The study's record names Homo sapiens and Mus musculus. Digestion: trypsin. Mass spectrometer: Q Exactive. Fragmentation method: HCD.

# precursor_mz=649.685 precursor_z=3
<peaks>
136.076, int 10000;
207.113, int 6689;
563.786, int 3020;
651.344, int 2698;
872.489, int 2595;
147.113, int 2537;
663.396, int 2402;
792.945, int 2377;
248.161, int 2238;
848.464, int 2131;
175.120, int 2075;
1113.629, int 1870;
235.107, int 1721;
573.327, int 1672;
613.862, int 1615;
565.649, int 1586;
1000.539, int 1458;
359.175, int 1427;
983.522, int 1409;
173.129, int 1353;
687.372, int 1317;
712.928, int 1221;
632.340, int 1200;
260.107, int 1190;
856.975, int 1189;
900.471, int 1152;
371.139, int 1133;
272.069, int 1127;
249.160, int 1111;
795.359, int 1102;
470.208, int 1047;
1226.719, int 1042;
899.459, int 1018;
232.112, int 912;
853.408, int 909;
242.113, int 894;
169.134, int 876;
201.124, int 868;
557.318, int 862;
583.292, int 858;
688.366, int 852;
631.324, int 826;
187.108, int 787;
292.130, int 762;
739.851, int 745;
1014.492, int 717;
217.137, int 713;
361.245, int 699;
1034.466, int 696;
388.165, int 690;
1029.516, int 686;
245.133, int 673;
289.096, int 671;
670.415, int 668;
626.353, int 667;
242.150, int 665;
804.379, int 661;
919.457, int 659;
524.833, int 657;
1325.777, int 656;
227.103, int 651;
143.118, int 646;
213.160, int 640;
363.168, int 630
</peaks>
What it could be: {"AYQC(cam)VVLLQGKNPDITK": "high"}
Modifications: carbamidomethylation on C4; Explained intensity: 61%; Backbone bonds with an ion: 13 of 16; Protein: Arginine--tRNA ligase, cytoplasmic (RARS1, P54136); Species: Homo sapiens
Peak identities:
<peaks>
136.076, int 10000 Imm-Y;
207.113, int 6689 a2;
563.786, int 3020 ?;
651.344, int 2698 ?;
872.489, int 2595 y8;
147.113, int 2537 y1;
663.396, int 2402 y12^2+;
792.945, int 2377 y14^2+;
248.161, int 2238 y2;
848.464, int 2131 y15-NH3^2+;
175.120, int 2075 ?;
1113.629, int 1870 y10;
235.107, int 1721 b2;
573.327, int 1672 y5;
613.862, int 1615 y11^2+;
565.649, int 1586 ?;
1000.539, int 1458 y9;
359.175, int 1427 int(C(cam)VV);
983.522, int 1409 y9-NH3;
173.129, int 1353 ?;
687.372, int 1317 y6;
712.928, int 1221 y13^2+;
632.340, int 1200 ?;
260.107, int 1190 int(C(cam)V);
856.975, int 1189 y15^2+;
900.471, int 1152 ?;
371.139, int 1133 ?;
272.069, int 1127 ?;
249.160, int 1111 ?;
795.359, int 1102 ?;
470.208, int 1047 ?;
1226.719, int 1042 y11;
899.459, int 1018 ?;
232.112, int 912 int(C(cam)V-CO);
853.408, int 909 ?;
242.113, int 894 ?;
169.134, int 876 ?;
201.124, int 868 ?;
557.318, int 862 y10^2+;
583.292, int 858 ?;
688.366, int 852 ?;
631.324, int 826 ?;
187.108, int 787 ?;
292.130, int 762 int(YQ);
739.851, int 745 ?;
1014.492, int 717 ?;
217.137, int 713 ?;
361.245, int 699 y3;
1034.466, int 696 ?;
388.165, int 690 int(QC(cam)V);
1029.516, int 686 ?;
245.133, int 673 ?;
289.096, int 671 int(QC(cam));
670.415, int 668 ?;
626.353, int 667 ?;
242.150, int 665 int(LQ);
804.379, int 661 ?;
919.457, int 659 ?;
524.833, int 657 ?;
1325.777, int 656 y12;
227.103, int 651 ?;
143.118, int 646 ?;
213.160, int 640 int(VL);
363.168, int 630 b3
</peaks>